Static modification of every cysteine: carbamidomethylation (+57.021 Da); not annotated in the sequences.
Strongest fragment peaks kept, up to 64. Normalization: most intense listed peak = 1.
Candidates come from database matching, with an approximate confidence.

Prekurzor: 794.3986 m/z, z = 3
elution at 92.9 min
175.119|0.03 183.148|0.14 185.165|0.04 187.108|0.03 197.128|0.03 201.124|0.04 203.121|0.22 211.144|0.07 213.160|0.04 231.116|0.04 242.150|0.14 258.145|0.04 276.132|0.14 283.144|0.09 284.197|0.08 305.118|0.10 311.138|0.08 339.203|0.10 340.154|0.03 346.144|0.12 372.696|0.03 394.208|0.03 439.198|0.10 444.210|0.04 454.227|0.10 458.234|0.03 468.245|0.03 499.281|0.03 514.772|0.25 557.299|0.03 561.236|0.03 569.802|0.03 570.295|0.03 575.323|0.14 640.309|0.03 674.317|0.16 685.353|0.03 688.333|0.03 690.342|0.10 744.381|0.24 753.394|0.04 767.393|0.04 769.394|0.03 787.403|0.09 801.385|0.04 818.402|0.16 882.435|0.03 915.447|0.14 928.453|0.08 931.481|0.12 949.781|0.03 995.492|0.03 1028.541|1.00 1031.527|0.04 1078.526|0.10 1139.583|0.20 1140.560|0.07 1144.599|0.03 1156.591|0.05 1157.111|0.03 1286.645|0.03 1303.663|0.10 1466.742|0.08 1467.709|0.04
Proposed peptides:
1. VMDASGLLQYFQPLQDWLEK - firm, 99%
Modifications: none
Theoretical neutral mass: 2380.1773 Da
Intensity explained: 78%
Backbone bonds with an ion: 13 of 19
Precursor neutral mass: 2380.174 Da
Annotation: [(575.323, "y4"), (690.342, "y5"), (818.402, "y6"), (931.481, "y7"), (1028.541, "y8"), (514.772, "y8^2"), (1156.591, "y9"), (1303.663, "y10"), (1466.742, "y11"), (231.116, "b2"), (346.144, "b3"), (561.236, "b6"), (674.317, "b7"), (787.403, "b8"), (915.447, "b9"), (1078.526, "b10"), (258.145, "y2-H2O"), (557.299, "y4-H2O"), (801.385, "y6-NH3"), (1139.583, "y9-NH3"), (569.802, "y9-H2O^2"), (570.295, "y9-NH3^2"), (1286.645, "y10-NH3"), (769.394, "b8-H2O"), (203.121, "a2"), (183.148, "int(PL-CO)"), (211.144, "int(PL)"), (242.150, "int(LQ)"), (276.132, "int(FQ)"), (283.144, "int(YF-CO)"), (284.197, "int(GLL)"), (311.138, "int(YF)"), (339.203, "int(QPL)"), (439.198, "int(QYF)"), (454.227, "int(PLQD)"), (640.309, "int(PLQDW)"), (753.394, "int(PLQDWL)")]

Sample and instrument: The sample was taken from Psylliodes chrysocephalus. Conditions of this sample: material: whole body, adult females (pool of 4). Protein cleavage by trypsin. Note that the data were acquired on Q Exactive with HCD fragmentation.